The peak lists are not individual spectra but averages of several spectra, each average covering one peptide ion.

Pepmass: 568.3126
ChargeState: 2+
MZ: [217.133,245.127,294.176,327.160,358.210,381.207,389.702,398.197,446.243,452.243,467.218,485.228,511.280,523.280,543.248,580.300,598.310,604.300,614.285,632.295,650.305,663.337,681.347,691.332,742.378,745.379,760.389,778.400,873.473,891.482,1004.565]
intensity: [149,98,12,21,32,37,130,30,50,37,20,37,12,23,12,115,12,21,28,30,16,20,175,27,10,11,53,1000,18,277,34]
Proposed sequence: MILPTGAASFK, 99%
Calculated mass: 1134.6107 Da | Cleavages seen: 9 of 10
Marked peaks: 217.13 a2; 245.13 b2; 294.18 y2; 327.16 internal PTGA; 358.21 b3; 381.21 y3; 389.70 y8(2+); 398.20 internal PTGAA; 446.24 y9(2+); 452.24 y4; 485.23 internal PTGAAS; 523.28 y5; 580.30 y6; 663.34 y7-H2O; 681.35 y7; 760.39 y8-H2O; 778.40 y8; 873.47 y9-H2O; 891.48 y9; 1004.57 y10

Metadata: This sample is of Zea mays origin. Tandem mass spectra were obtained by CID.